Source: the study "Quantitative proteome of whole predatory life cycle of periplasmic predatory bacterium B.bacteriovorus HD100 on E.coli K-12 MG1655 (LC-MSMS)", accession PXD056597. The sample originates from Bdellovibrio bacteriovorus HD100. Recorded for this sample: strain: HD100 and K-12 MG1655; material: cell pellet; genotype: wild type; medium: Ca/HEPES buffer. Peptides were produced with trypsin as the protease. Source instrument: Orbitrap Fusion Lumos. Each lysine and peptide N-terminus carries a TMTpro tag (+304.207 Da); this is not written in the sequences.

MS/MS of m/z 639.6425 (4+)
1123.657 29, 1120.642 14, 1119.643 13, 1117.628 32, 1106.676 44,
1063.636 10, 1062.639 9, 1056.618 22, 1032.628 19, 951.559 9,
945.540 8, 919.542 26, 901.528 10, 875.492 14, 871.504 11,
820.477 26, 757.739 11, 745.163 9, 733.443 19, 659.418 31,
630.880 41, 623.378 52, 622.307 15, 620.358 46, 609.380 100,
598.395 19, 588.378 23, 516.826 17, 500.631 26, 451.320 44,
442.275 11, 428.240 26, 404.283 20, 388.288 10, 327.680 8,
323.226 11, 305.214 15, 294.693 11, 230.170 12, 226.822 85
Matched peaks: y(1) +K = 451.32, y(2) +H = 588.38, y(2)²⁺ = 294.69, b(4)²⁺ = 516.83, b(8)³⁺ = 500.63, b(10)²⁺ +IE = 871.50, b(11)-NH3²⁺ = 919.54, intact tag = 305.21
Likeliest peptide: ASHKPEIQIELLHK (fairly high)
Mods: only the fixed ones
Matched intensity: 18%
Cleavages seen: 5 of 13
Neutral mass: 2554.541 Da
Order not shown by the fragments: A1-K4, P5-Q8, I9-E10